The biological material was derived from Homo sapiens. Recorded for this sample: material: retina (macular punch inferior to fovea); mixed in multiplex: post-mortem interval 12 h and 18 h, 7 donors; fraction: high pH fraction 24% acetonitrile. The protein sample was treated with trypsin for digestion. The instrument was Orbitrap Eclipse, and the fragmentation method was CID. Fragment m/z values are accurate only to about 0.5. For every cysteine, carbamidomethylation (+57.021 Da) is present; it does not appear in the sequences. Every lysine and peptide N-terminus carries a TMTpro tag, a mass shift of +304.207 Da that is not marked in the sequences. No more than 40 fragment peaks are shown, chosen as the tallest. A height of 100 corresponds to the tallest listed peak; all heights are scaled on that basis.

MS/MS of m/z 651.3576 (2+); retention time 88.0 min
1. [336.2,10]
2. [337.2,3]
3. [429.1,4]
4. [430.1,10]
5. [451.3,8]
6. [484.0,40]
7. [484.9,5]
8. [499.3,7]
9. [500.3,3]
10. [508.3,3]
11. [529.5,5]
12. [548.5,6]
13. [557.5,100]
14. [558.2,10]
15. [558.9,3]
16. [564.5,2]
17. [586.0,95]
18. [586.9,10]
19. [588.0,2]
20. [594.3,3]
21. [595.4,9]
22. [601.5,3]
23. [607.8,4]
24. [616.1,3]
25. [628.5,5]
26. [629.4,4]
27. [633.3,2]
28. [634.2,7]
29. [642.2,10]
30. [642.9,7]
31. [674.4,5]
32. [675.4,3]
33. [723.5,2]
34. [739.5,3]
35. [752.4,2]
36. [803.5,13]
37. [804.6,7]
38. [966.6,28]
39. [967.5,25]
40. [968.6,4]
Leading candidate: VGNVEYFGL
Confidence: weak, 55%
Runners-up: none of these [weak, 45%]
Measured neutral mass: 1300.701 Da
Annotated peaks: 336.2 -> y3 | 499.3 -> y4 | 557.5 -> b3-H2O | 558.2 -> b3-NH3 | 628.5 -> y5 | 642.2 -> p-H2O^2 | 674.4 -> b4 | 675.4 -> b4+i | 803.5 -> b5 | 804.6 -> b5+i | 966.6 -> b6